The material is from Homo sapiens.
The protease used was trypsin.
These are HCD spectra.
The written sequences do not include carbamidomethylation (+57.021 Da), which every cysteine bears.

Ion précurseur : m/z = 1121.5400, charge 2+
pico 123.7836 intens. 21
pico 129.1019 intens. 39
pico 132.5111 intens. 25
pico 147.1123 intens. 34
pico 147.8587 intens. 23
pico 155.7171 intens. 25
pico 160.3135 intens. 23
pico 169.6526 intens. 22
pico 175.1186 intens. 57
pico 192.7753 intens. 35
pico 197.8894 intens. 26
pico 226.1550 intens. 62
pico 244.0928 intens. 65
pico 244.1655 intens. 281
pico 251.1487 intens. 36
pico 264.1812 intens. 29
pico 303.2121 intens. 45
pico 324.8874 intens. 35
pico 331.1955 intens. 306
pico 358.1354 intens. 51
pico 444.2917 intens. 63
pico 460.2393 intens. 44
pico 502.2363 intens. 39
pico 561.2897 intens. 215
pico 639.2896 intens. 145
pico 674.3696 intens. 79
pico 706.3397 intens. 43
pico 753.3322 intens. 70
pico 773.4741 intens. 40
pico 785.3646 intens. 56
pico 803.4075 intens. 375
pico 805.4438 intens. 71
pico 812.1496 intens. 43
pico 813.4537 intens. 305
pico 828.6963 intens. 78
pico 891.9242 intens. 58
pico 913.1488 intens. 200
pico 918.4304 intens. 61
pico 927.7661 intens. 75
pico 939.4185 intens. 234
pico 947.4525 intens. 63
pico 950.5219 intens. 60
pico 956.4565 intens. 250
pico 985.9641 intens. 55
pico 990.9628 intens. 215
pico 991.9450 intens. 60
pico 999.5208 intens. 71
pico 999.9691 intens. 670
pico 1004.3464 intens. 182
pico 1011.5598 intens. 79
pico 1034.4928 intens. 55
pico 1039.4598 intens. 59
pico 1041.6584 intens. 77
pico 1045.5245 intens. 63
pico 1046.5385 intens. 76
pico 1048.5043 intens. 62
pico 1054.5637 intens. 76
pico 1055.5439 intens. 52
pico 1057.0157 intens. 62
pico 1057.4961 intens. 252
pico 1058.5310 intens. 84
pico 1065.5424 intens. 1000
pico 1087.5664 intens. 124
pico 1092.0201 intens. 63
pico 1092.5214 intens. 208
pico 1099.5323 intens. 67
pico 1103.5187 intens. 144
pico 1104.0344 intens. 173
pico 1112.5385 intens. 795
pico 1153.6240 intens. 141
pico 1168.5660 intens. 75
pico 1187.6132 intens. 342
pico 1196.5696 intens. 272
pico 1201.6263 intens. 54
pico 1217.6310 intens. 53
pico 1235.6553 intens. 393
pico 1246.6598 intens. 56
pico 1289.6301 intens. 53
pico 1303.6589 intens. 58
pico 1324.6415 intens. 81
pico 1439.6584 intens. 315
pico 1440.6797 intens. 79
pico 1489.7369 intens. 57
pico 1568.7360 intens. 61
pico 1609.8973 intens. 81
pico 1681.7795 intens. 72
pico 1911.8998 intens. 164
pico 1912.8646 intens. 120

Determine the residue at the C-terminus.
Lysine (K)

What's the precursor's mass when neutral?
The m/z less the proton mass (1.00728), all multiplied by 2, is 2241.065 Da.

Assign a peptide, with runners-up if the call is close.
#1 RGGSGSHNWGTVKDELTESPK (prob. 99%)

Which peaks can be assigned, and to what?
* 147.1123 = y1 +K
* 244.1655 = y2 +P
* 331.1955 = y3 +S
* 460.2393 = y4 +E
* 561.2897 = y5 +T
* 674.3696 = y6 +L
* 803.4075 = y7 +E
* 918.4304 = y8 +D
* 1046.5385 = y9 +K
* 1246.6598 = y11 +TV
* 1303.6589 = y12 +G
* 1489.7369 = y13 +W
* 502.2363 = b6
* 639.2896 = b7 +H
* 753.3322 = b8 +N
* 939.4185 = b9 +W
* 1196.5696 = b12 +GTV
* 1324.6415 = b13 +K
* 1439.6584 = b14 +D
* 1568.7360 = b15 +E
* 1681.7795 = b16 +L
* 891.9242 = b17²⁺ +T
* 1911.8998 = b18 +E
* 956.4565 = b18²⁺
* 999.9691 = b19²⁺ +S
* 1048.5043 = b20²⁺ +P
* 129.1019 = y1-H2O
* 226.1550 = y2-H2O
* 1034.4928 = y20-H2O²⁺
* 947.4525 = b18-H2O²⁺
* 990.9628 = b19-H2O²⁺
* 1112.5385 = p-H2O²⁺

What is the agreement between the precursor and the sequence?
The error is -5.3 ppm, given a calculated m/z of 1121.5460.